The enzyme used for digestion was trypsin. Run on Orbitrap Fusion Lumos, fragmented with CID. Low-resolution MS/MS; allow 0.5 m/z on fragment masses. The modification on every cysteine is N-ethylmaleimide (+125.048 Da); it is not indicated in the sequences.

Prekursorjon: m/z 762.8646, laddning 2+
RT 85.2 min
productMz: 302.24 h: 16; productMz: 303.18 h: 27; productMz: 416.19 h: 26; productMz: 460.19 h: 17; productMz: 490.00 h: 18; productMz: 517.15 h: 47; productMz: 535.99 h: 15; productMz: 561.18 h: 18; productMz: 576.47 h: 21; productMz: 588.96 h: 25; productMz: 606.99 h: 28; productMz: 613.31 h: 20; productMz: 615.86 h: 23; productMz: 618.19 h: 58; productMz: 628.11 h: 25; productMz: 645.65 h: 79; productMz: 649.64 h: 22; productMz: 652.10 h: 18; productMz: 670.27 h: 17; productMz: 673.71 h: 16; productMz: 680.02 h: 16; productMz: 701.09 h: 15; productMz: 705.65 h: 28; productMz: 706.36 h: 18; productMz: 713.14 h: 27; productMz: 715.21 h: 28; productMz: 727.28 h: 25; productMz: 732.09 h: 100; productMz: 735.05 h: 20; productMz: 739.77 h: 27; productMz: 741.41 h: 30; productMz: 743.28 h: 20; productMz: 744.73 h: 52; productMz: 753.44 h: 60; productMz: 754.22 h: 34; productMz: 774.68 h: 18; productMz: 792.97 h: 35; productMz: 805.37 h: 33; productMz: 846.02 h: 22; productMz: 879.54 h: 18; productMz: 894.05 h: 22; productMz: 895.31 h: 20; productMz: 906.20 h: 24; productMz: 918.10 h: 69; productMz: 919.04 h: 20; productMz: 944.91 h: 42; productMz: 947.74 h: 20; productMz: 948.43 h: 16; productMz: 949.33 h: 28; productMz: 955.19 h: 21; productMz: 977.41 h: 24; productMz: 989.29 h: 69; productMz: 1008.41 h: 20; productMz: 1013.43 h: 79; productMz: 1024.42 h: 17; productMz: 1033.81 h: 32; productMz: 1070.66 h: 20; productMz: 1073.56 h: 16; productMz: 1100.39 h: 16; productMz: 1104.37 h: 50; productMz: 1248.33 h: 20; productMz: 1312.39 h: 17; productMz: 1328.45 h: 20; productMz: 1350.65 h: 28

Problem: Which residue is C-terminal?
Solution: The residue is arginine (R).

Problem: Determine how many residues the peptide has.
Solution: Number of residues: 12.

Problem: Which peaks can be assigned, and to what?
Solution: y2 +QR = 303.18; y3 +L = 416.19; y4 +T = 517.15; y5 +T = 618.19; y6 +N = 732.09; y7 +W = 918.10; y8 +A = 989.29; y9 +D = 1104.37; y10++ +W = 645.65; b4 = 535.99; b5 +A = 606.99; b6 +W = 792.97; b8 +NT = 1008.41; b11 +TLQ = 1350.65; y6-NH3 = 715.21; b5-H2O = 588.96; precursor-H2O++ = 753.44; y7 13C = 919.04

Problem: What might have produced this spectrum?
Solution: FSWDAWNTTLQR
Confidence in the match: 99%
Also possible: none found

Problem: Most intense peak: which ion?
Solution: m/z 732.09 represents y6, namely the last 6 residues (NTTLQR), charge 1+.